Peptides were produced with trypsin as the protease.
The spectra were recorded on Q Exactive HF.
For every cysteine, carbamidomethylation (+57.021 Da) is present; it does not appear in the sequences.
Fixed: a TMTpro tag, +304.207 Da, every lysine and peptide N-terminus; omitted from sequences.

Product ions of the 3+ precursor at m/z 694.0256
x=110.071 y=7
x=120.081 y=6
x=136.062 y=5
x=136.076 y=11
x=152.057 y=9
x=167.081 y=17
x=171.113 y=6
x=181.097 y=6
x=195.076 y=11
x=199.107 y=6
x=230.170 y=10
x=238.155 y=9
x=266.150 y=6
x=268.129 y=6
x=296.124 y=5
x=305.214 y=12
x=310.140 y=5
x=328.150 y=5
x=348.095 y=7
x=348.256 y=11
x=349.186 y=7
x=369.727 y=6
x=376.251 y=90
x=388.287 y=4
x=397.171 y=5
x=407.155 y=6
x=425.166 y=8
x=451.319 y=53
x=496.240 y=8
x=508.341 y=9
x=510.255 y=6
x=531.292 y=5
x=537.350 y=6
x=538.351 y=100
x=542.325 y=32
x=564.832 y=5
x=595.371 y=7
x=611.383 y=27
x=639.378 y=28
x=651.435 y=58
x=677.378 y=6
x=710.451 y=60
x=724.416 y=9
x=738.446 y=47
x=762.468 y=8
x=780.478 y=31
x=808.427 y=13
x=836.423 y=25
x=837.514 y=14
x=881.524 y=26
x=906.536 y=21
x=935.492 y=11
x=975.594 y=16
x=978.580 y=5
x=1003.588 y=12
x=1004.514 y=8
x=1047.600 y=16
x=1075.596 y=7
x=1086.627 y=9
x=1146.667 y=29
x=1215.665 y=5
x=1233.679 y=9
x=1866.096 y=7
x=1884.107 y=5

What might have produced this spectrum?
APS(+79.97)PVVS(+79.97)PTELSK
Confidence in the match: 99%

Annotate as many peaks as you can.
internal PT-CO 171.113
internal PT-H2O 181.097
internal PT 199.107
intact tag 305.214
internal PTE-H2O 310.140
internal PTE 328.150
a1 348.256
b1 376.251
y1 451.319
y2 538.351
b3-H3PO4 542.325
b4-H3PO4 639.378
y3 651.435
b5-H3PO4 738.446
y4-H2O 762.468
y4 780.478
a5 808.427
b5 836.423
b6-H3PO4 837.514
y5 881.524
b6 935.492
y6 978.580
b7-H3PO4 1004.514
y7-H3PO4 1047.600
y8-H3PO4 1146.667

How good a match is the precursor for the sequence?
Theoretical m/z = 694.0257, thus error = -0.1 ppm.

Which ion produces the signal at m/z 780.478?
The signal at m/z 780.478 corresponds to y4, namely the last 4 residues (ELSK), charge 1+.

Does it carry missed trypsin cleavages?
No site was missed.

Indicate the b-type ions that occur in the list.
b1, b5 and b6.